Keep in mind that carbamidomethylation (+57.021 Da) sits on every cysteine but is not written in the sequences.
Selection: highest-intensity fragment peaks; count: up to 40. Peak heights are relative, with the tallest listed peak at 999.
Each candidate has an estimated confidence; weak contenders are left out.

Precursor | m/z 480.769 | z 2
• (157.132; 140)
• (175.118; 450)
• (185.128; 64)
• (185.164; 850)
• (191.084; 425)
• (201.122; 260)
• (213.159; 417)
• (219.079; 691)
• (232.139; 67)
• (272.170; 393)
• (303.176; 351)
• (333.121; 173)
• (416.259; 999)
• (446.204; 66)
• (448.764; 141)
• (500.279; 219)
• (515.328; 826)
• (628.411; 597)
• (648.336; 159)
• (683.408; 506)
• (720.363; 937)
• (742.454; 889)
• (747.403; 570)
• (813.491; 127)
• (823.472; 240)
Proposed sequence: M[Oxidation]ANLVLAGR
Match probability: 99%
Modifications: oxidation on M1
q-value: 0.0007
Observed mass: 959.523 Da
Residues whose order the peaks leave open: none
Peak labels: 157.132 = int. LA-CO, 175.118 = y1, 185.128 = int. LA, 185.164 = int. LV-CO, 191.084 = a2, 213.159 = int. LV, 219.079 = b2, 232.139 = y2, 303.176 = y3, 333.121 = b3, 416.259 = y4, 446.204 = b4, 448.764 = parent-CH4SO++, 515.328 = y5, 628.411 = y6, 742.454 = y7, 813.491 = y8

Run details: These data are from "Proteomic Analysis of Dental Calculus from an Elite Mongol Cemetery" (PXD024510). Sample conditions: organism: Homo sapiens; material: dental calculus (archaeological); extract: SP3 protein extraction, trypsin digest. Digestion of the proteins employed trypsin. Tandem mass spectra were obtained on Q Exactive.